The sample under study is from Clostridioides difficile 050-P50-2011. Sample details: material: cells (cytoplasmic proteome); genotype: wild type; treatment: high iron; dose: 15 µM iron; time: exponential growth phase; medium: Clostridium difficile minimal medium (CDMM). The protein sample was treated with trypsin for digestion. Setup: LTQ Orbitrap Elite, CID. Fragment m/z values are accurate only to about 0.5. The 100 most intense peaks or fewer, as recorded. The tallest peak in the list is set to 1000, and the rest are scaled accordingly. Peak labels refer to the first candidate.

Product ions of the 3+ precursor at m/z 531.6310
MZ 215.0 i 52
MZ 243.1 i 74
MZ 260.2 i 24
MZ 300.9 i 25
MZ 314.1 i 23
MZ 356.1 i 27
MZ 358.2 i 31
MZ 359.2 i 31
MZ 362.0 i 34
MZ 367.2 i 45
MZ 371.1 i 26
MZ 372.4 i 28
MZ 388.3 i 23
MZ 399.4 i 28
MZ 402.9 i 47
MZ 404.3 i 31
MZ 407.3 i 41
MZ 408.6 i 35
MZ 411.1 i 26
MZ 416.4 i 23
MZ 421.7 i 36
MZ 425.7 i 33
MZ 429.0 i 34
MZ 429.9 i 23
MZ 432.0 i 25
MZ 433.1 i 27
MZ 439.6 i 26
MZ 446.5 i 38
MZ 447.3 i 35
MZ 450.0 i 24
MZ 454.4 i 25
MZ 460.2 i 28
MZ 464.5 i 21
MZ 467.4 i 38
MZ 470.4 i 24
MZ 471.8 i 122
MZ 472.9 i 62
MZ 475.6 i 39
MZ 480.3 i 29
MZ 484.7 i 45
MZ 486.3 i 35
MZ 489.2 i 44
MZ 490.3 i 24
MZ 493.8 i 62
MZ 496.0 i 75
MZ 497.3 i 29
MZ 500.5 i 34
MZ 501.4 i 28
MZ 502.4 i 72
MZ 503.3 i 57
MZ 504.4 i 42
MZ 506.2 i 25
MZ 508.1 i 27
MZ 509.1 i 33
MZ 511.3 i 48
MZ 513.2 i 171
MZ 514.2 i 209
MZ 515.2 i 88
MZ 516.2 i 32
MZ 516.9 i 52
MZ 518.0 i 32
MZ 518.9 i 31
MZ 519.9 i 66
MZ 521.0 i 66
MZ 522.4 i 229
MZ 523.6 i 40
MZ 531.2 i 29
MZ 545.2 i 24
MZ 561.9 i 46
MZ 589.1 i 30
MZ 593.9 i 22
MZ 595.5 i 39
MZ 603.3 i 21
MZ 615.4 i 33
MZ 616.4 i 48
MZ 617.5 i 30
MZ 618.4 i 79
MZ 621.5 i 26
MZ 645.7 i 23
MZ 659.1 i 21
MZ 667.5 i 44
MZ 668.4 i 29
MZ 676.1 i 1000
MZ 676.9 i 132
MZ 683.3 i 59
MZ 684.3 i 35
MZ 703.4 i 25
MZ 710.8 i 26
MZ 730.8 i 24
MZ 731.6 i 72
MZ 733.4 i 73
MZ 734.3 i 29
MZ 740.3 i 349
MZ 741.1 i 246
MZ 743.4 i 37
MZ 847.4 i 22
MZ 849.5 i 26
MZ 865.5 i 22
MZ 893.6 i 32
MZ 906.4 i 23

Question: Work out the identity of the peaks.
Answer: y2+ +LK (260.2); y5+ +LLE (615.4); y7+ +DY (893.6); y11++ (676.1); y12++ +E (740.3); b3+ +IED (358.2)

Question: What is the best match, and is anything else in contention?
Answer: IEDLTKDYLLELK
Probability: 0.99

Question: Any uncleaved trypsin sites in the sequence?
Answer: The missed-cleavage count is 1, with no cut after K6.